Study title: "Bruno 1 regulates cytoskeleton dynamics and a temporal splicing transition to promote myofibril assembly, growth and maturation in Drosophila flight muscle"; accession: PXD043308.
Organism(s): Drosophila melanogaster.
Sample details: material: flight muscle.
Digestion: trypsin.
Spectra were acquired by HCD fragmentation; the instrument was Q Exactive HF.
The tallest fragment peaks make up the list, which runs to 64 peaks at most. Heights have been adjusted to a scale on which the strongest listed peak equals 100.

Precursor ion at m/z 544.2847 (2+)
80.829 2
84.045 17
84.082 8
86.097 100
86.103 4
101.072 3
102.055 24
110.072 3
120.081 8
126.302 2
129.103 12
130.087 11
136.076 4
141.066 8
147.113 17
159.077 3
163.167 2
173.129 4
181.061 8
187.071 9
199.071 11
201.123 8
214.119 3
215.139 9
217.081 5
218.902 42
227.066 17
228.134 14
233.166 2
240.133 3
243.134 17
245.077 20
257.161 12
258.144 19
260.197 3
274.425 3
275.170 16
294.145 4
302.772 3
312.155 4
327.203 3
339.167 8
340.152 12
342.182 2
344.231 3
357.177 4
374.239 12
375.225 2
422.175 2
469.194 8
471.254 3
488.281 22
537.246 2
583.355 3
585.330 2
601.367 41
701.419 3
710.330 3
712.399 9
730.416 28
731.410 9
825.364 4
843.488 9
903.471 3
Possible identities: {"EDLELNVQK": 0.99}
Chemical formula: C46H78N12O18
Calculated monoisotopic mass: 1086.5557 Da
Intensity explained: 73%
Bonds covered: 7 of 8
Observed mass: 1086.555 Da
Order taken from the database: E1-D2
Peak identities: 147.113 -> y1, 275.170 -> y2, 374.239 -> y3, 488.281 -> y4, 601.367 -> y5, 730.416 -> y6, 843.488 -> y7, 245.077 -> b2, 129.103 -> y1-H2O, 130.087 -> y1-NH3, 257.161 -> y2-H2O, 258.144 -> y2-NH3, 471.254 -> y4-NH3, 712.399 -> y6-H2O, 227.066 -> b2-H2O, 340.152 -> b3-H2O, 469.194 -> b4-H2O, 102.055 -> a1, 217.081 -> a2, 214.119 -> int(NV), 215.139 -> int(LE-CO), 228.134 -> int(LN), 243.134 -> int(LE), 327.203 -> int(LNV), 339.167 -> int(ELN-H2O), 357.177 -> int(ELN), 84.045 -> immonium E-H2O, 84.082 -> immonium K-NH3, 86.097 -> immonium L/I, 101.072 -> immonium Q